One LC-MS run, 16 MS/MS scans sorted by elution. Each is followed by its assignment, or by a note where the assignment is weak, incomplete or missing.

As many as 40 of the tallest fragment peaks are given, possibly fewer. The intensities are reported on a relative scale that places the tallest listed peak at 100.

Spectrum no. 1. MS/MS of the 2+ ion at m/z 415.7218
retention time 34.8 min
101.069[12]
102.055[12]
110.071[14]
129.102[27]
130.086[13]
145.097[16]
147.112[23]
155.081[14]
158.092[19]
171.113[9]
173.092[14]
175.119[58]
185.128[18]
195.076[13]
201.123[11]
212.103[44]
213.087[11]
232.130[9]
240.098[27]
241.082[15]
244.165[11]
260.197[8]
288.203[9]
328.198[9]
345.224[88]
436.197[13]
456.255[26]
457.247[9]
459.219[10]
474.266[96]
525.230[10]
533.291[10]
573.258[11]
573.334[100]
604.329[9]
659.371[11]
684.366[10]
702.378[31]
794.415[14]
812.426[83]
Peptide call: VAGNNIDK
Posterior probability: 35%
Other contenders: DLQGELR (10%)
Different peptides fit this precursor.
Measured neutral mass: 829.429 Da
Fragment annotation (first sequence):
  129.102 y1-18
  130.086 y1-17
  147.112 y1
  171.113 b2

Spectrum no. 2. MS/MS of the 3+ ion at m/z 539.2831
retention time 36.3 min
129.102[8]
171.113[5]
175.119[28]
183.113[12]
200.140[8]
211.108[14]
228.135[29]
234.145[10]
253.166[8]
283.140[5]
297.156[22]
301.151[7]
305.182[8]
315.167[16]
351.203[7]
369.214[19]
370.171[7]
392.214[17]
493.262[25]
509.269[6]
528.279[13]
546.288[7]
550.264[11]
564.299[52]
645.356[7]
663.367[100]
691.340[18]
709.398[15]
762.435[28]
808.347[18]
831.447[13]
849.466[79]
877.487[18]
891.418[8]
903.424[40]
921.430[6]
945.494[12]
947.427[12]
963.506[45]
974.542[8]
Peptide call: no reliable match
Measured neutral mass: 1614.827 Da
Seems to contain ions of: INSVVATSASK (2+), giving b2 228.135, y2 234.145, y3 305.182, b3 315.167, y4 392.214, y5 493.262, y6 564.299, y7 663.367, y8 762.435, y9 849.466, y10 963.506

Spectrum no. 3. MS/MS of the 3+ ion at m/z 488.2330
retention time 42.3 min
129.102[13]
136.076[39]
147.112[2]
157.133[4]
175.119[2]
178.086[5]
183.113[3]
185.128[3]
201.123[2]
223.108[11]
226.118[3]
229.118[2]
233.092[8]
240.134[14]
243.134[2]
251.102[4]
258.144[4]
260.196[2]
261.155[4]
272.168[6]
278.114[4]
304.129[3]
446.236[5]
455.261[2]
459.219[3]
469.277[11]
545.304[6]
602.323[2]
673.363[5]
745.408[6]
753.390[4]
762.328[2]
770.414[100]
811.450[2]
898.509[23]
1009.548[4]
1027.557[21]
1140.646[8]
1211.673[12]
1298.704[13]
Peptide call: EVDEQIM(+15.99)NVQNK
Posterior probability: 90%
Formula: C59H99N17O24S
Measured neutral mass: 1461.677 Da
Fragment annotation:
  129.102 y1-18
  147.112 y1
  201.123 a2
  229.118 b2
  261.155 y2
  602.323 y5

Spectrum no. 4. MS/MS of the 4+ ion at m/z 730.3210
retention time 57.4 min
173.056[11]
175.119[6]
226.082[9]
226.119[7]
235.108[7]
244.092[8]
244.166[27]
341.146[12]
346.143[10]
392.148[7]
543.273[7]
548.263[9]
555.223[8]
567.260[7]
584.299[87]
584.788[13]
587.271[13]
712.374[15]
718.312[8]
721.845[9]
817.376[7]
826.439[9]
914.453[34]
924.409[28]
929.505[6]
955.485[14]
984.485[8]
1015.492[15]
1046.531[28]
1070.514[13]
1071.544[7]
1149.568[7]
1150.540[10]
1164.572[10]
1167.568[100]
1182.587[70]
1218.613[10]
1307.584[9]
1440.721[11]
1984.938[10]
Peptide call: unassigned
Measured neutral mass: 2917.255 Da

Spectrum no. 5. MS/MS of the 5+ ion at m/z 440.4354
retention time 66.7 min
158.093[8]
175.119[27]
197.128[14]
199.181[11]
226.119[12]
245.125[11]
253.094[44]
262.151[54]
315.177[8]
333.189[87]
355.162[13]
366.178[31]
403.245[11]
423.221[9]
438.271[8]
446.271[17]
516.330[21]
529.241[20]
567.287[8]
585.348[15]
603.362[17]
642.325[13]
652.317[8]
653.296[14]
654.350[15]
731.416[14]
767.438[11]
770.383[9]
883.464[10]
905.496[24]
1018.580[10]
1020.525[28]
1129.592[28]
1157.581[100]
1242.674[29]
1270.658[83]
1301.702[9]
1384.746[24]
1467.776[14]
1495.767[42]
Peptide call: DHLYLQLHHLPQEQLASR
Posterior probability: 99%
Formula: C98H152N30O28
Measured neutral mass: 2197.141 Da
Fragment annotation:
  158.093 y1-17
  175.119 y1
  226.119 internal PQ
  245.125 y2-17
  253.094 b2
  262.151 y2
  315.177 y3-18
  333.189 y3
  355.162 internal PQE
  366.178 b3
  446.271 y4
  529.241 b4
  642.325 b5
  770.383 b6
  883.464 b7
  1020.525 b8
  1129.592 a9
  1157.581 b9
  1242.674 a10
  1270.658 b10
  1467.776 a12
  1495.767 b12

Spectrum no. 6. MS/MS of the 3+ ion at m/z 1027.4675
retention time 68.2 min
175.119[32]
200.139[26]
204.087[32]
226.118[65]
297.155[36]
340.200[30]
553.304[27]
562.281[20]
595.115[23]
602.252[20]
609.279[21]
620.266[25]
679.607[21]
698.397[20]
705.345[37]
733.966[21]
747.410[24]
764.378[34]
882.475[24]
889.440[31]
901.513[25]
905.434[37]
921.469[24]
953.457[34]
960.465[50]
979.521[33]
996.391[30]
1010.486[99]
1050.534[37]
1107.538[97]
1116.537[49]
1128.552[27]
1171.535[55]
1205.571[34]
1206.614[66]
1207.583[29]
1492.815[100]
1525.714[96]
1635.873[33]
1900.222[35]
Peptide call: not identified
Measured neutral mass: 3079.381 Da

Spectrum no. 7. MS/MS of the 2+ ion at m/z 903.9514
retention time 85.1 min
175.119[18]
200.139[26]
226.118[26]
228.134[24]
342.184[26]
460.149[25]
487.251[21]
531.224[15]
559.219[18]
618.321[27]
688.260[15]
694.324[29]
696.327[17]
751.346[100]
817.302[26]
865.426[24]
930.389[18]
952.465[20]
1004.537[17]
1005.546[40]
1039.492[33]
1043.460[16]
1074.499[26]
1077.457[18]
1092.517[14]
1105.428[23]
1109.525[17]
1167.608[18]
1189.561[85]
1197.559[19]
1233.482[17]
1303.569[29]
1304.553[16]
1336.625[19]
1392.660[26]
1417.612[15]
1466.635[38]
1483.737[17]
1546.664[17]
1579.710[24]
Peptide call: NLDKFPSC(+57.02)DVEELLK
Posterior probability: 90%
Formula: C79H127N19O27S
Measured neutral mass: 1805.888 Da
Fragment annotation:
  200.139 a2
  228.134 b2
  460.149 internal PSC(+57.02)D
  618.321 b5
  688.260 internal PSC(+57.02)DVE
  1074.499 y9-18
  1077.457 b9
  1092.517 y9
  1189.561 y10
  1336.625 y11
  1417.612 b12-17

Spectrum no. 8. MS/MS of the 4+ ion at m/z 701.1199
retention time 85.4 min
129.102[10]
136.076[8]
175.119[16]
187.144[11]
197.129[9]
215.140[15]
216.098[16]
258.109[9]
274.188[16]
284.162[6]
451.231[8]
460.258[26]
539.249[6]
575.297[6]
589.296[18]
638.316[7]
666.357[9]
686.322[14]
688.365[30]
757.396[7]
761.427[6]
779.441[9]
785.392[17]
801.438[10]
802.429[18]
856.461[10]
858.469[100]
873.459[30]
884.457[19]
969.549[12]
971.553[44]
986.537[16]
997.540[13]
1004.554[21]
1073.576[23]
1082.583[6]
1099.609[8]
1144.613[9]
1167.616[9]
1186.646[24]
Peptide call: RQDTQGVVLPPQSEVYPQLYINTR
Posterior probability: 90%
Formula: C124H197N35O39
Measured neutral mass: 2800.450 Da
Fragment annotation:
  136.076 imm. Y
  175.119 y1
  539.249 internal PPQSE
  638.316 internal PPQSEV
  666.357 y5
  686.322 b6
  757.396 a7
  761.427 y6-18
  779.441 y6
  785.392 b7
  856.461 a8
  884.457 b8
  969.549 a9
  986.537 y8-18
  997.540 b9
  1004.554 y8
  1167.616 y9

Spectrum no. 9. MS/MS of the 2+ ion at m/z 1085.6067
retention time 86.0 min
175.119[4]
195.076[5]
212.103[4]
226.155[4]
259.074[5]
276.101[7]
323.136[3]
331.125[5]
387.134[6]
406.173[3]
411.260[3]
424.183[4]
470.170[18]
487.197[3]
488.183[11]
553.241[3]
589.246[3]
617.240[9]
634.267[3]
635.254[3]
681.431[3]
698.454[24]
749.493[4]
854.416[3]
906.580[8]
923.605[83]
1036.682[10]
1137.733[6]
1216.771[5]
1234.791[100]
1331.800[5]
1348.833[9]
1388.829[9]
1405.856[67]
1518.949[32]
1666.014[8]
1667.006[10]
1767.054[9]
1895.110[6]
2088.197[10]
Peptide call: QM(+15.99)QTFLGNPTIPKPSIILR
Posterior probability: 99%
Formula: C98H164N26O27S
Measured neutral mass: 2169.199 Da
Fragment annotation:
  175.119 y1
  212.103 b2-64
  226.155 internal PK
  259.074 b2-17
  276.101 b2
  387.134 b3-17
  411.260 internal PSII
  487.197 b4-18
  488.183 b4-17
  634.267 b5-18
  635.254 b5-17
  681.431 y6-17
  698.454 y6
  906.580 y8-17
  923.605 y8
  1036.682 y9
  1137.733 y10
  1216.771 y11-18
  1234.791 y11
  1331.800 y12-17
  1348.833 y12
  1388.829 y13-17
  1405.856 y13
  1518.949 y14
  1666.014 y15
  1667.006 y15 iso1
  1767.054 y16
  1895.110 y17

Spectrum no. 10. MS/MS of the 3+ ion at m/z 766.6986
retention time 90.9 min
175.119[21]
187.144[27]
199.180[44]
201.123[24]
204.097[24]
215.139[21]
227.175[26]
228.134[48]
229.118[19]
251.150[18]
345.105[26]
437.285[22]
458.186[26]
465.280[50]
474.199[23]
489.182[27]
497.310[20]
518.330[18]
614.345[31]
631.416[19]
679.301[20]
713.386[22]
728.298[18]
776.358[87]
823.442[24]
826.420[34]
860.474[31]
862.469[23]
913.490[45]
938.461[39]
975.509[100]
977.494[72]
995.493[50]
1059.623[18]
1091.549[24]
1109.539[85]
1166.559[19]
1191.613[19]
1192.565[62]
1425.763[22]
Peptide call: INVTALLPM(+15.99)YENM(+15.99)PSENAMK
Posterior probability: 60%
Measured neutral mass: 2297.074 Da
Fragment annotation:
  228.134 b2
  679.301 y6
  776.358 y7

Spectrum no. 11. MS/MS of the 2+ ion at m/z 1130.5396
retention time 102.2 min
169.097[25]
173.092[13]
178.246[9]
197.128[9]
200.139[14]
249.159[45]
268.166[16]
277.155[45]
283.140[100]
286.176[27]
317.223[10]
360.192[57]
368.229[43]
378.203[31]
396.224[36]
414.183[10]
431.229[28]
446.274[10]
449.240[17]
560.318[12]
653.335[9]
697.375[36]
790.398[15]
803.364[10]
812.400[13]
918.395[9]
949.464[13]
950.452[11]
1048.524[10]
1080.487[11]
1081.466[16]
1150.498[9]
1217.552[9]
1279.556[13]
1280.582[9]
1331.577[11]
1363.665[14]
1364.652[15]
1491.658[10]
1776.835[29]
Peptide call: none found
Measured neutral mass: 2259.065 Da
Seems to contain ions of: YLTALPANIMTPTIFGHHC(+57.02)AEELC(+57.02)PC(+57.02)GVSVEVHDHNWIK (4+), giving b2 277.155, b3 378.203, y3 446.274, b4 449.240, y4 560.318, y5 697.375, y6 812.400, y7 949.464

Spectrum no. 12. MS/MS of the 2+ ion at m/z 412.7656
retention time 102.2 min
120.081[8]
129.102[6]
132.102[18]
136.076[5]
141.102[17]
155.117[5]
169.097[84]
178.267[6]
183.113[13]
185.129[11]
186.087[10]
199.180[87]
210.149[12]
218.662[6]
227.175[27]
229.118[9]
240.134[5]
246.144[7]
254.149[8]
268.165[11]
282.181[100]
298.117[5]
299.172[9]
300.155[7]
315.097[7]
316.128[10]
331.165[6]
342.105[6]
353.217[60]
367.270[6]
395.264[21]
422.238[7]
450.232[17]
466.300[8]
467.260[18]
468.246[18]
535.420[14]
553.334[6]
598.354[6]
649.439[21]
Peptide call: LLPALANL
Posterior probability: 75%
Measured neutral mass: 823.517 Da
Fragment annotation:
  132.102 y1
  199.180 a2
  227.175 b2
  229.118 y2-17
  246.144 y2
  282.181 internal LPA
  299.172 y3-18
  300.155 y3-17
  353.217 internal PALA
  367.270 a4
  395.264 b4
  467.260 internal PALAN
  598.354 y6

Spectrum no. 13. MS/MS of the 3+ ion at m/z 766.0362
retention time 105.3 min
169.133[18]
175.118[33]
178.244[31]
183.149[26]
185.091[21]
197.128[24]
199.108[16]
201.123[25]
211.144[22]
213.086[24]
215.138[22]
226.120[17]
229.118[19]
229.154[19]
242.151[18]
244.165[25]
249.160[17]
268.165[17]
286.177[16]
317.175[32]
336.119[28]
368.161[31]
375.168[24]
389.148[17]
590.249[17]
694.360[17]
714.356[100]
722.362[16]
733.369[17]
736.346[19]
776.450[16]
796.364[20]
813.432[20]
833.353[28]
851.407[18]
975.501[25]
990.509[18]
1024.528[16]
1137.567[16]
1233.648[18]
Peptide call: unassigned
Measured neutral mass: 2295.087 Da

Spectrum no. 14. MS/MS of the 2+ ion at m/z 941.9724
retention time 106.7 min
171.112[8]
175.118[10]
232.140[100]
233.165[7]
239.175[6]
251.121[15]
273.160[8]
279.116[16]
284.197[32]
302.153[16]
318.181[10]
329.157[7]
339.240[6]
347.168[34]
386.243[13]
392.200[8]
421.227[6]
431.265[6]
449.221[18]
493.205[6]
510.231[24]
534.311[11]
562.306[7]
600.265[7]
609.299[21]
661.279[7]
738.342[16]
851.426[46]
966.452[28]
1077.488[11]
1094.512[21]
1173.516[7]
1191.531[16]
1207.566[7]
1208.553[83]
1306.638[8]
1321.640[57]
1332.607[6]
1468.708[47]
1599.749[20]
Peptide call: unidentified
Measured neutral mass: 1881.930 Da

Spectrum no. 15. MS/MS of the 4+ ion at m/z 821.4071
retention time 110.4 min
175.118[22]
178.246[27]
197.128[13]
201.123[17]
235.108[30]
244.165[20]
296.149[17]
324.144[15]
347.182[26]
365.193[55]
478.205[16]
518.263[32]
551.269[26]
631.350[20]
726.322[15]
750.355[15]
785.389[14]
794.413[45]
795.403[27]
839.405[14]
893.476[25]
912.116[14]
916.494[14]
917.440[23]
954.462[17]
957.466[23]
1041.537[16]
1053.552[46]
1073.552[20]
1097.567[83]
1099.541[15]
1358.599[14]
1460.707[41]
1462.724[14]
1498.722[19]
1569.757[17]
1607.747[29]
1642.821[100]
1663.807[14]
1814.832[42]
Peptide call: NLHWPGFSFFHHLTTPEHGFVYIGTGQR
Posterior probability: 90%
Formula: C156H212N42O38
Measured neutral mass: 3281.599 Da
Fragment annotation:
  175.118 y1
  347.182 b3-18
  365.193 b3
  518.263 y5
  551.269 b4
  631.350 y6
  794.413 y7
  893.476 y8
  1097.567 y10
  1460.707 y13

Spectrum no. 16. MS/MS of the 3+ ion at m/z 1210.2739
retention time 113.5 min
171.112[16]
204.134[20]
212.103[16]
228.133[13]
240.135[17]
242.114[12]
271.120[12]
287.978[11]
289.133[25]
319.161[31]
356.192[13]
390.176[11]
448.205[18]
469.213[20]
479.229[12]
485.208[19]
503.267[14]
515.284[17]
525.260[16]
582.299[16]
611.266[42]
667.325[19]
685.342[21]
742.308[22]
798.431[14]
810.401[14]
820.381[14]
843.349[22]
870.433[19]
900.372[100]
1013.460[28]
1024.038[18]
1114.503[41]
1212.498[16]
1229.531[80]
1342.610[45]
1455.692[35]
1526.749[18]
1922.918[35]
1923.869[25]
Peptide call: GISATTTALLNQFVC(+57.02)KPNWALIDTLGTMYEDGK
Posterior probability: 90%
Formula: C161H254N40O51S2
Measured neutral mass: 3627.800 Da
Fragment annotation:
  171.112 b2
  204.134 y2
  212.103 internal PN
  228.133 internal LN
  240.135 b3-18
  289.133 internal C(+57.02)K
  319.161 y3
  356.192 internal LNQ
  390.176 internal NQF
  448.205 y4
  582.299 internal PNWAL
  611.266 y5
  685.342 b8-18
  742.308 y6
  798.431 b9-18
  843.349 y7
  900.372 y8
  1013.460 y9
  1114.503 y10
  1212.498 y11-17
  1229.531 y11
  1342.610 y12
  1455.692 y13
  1526.749 y14

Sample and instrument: Recorded for this sample: organism: Cuerna striata; material: spermatostyles (pooled from several males); extract: SDS-PAGE gel slice, in-gel tryptic digest; fraction: gel slice 3. The peptides result from digestion with trypsin. The instrument was Orbitrap Fusion Lumos.